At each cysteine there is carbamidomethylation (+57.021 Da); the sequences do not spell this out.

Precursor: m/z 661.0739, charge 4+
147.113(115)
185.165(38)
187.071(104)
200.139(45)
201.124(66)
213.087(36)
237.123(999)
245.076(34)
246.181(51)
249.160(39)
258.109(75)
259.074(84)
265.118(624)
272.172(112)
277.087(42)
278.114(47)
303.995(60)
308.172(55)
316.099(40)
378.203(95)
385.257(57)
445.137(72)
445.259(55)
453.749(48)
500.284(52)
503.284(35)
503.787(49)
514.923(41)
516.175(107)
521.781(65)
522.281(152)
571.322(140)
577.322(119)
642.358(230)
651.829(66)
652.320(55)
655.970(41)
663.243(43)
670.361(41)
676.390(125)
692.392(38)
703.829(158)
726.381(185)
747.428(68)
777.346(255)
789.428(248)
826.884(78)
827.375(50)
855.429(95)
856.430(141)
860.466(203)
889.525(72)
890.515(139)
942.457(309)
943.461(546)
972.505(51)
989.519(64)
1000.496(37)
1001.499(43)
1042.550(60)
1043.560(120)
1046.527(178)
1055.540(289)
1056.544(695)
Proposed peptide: VHAIQCDVRDPDM[+15.9949]VQNAVSETIK 90%
Mods: oxidation on M13; Monoisotopic mass: 2640.2636 Da; Explained intensity: 13%; Cleavages seen: 8 of 22; From protein: 2,4-dienoyl-CoA reductase [(3E)-enoyl-CoA-producing], mitochondrial (DECR1, A0A3Q1LNW7); Location: 105-127; Protein's organism: Bos taurus; Residues the ladder does not order: V1-A3, I4-D12, Q15-N16, S19-I22
Assignments: y(1) 147.11, b(3) 308.17, y(5) 577.32, b(17) 3+ 655.97, y(6) 676.39, b(12) 2+ 703.83, y(7) 747.43, b(13) 2+ 777.35, b(14) 2+ 826.88, y(9)-NH3 972.51, y(9) 989.52
Looks chimeric with: EM[+15.9949]GEAFAADIPR, 2+, precursor 661.81. Ions: y(2) 272.17, b(2) 277.09, y(3) 385.26, y(4) 500.28, y(5) 571.32, y(6) 642.36, y(7) 789.43, y(8) 860.47, y(10) 1046.53

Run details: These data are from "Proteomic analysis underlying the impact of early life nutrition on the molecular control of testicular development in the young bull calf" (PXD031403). Origin (species): Bos taurus. Recorded for this sample: material: testes parenchyma. The digestion used trypsin. Note that the data were acquired on Q Exactive with HCD fragmentation.